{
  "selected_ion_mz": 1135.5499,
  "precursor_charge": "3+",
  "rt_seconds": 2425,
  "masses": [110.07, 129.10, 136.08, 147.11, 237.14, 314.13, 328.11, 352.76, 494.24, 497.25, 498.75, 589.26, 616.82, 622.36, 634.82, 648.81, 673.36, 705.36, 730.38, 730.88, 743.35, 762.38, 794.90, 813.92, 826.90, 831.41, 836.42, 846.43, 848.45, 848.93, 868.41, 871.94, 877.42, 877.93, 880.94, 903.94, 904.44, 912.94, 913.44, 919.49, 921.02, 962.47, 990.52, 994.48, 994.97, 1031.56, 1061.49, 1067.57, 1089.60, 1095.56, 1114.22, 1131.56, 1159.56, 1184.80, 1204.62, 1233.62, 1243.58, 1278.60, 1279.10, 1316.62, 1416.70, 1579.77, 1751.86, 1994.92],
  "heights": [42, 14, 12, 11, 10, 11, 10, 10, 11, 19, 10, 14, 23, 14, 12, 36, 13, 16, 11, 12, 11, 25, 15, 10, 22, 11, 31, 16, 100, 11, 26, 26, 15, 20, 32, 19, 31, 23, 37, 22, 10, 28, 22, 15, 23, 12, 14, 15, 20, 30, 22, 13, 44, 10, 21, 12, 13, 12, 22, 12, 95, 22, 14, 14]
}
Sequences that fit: not identified
Observed mass: 3403.628 Da

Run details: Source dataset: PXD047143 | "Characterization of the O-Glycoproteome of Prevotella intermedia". The origin of the sample is Prevotella intermedia ATCC 25611 = DSM 20706. Recorded for this sample: strain: ATCC 25611. Cleavage enzyme: trypsin. The data come from Orbitrap Fusion Lumos.